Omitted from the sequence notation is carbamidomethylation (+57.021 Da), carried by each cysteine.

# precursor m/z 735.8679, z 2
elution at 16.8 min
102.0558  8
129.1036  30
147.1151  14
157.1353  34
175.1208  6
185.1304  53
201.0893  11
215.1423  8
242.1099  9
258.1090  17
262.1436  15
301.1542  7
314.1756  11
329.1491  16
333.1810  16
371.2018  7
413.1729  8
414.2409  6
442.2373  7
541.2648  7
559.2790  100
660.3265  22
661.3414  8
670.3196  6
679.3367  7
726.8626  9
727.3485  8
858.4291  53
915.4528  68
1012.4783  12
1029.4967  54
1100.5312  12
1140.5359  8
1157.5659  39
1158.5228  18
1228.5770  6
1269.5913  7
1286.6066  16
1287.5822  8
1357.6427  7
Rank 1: IAEGANGPTTPEADK
Conf.: almost certain, 99%
Chemical formula: C61H99N17O25
Calculated mass: 1469.6998 Da
Explained intensity: 88%
Precursor neutral mass: 1469.721 Da
Peptide ends: one end was not made by the enzyme
Fragment assignments: immonium E = 102.0558 | y(1)-H2O = 129.1036 | y(1) = 147.1151 | a(2) = 157.1353 | b(2) = 185.1304 | internal-AE = 201.0893 | y(2) = 262.1436 | b(3) = 314.1756 | internal-AEGA = 329.1491 | y(3) = 333.1810 | b(4) = 371.2018 | internal-PEAD = 413.1729 | a(5) = 414.2409 | b(5) = 442.2373 | y(5)-H2O = 541.2648 | y(5) = 559.2790 | y(6) = 660.3265 | y(14)-H2O++ = 670.3196 | p-H2O++ = 726.8626 | p-NH3++ = 727.3485 | y(8) = 858.4291 | y(9) = 915.4528 | y(10)-NH3 = 1012.4783 | y(10) = 1029.4967 | y(11) = 1100.5312 | y(12)-NH3 = 1140.5359 | y(12) = 1157.5659 | y(13)-NH3 = 1269.5913 | y(13) = 1286.6066 | y(14) = 1357.6427

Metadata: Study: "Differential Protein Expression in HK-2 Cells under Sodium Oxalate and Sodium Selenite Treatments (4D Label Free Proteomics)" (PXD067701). Sample source (organism): Homo sapiens. Recorded for this sample: strain: HK-2; material: cells. Digestion: trypsin. Peptides were fragmented with HCD and the spectra were recorded on Q Exactive.